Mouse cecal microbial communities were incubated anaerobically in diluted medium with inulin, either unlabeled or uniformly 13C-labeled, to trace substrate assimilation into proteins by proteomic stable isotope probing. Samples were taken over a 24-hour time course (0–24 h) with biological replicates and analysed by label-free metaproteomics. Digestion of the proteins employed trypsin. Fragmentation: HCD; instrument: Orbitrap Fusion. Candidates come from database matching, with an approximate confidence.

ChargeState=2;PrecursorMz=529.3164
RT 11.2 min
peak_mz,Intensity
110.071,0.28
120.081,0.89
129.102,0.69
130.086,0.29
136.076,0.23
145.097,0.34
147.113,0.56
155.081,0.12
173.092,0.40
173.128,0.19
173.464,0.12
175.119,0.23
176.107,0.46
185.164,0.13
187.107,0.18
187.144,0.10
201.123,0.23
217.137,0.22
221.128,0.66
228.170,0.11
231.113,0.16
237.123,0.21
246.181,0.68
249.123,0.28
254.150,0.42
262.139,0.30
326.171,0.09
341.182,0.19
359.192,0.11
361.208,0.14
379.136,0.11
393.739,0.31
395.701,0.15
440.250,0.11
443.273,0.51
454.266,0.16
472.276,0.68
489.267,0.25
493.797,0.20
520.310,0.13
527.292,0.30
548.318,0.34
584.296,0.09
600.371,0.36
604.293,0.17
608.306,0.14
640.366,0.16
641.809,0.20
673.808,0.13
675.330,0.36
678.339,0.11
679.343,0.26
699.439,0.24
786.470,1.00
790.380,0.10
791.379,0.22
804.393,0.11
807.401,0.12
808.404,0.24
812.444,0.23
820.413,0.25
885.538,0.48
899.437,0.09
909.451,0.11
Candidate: ATVSVKPEVK, probability 99%
Calculated monoisotopic mass: 1056.6179 Da
Mass error: +0.3 ppm
Precursor neutral mass: 1056.618 Da
Order taken from the database: P7-E8
Assigned peaks: 129.102 y(1)-H2O, 130.086 y(1)-NH3, 145.097 a(2), 147.113 y(1), 155.081 b(2)-H2O, 173.092 b(2), 173.128 internal TV-CO, 187.107 internal VS, 201.123 internal TV, 228.170 y(2)-H2O, 246.181 y(2), 254.150 b(3)-H2O, 326.171 internal PEV, 341.182 b(4)-H2O, 359.192 b(4), 393.739 y(7) 2+, 440.250 b(5)-H2O, 443.273 y(8) 2+, 454.266 y(4)-H2O, 472.276 y(4), 493.797 y(9) 2+, 520.310 precursor-H2O 2+, 600.371 y(5), 699.439 y(6), 786.470 y(7), 812.444 b(8), 885.538 y(8)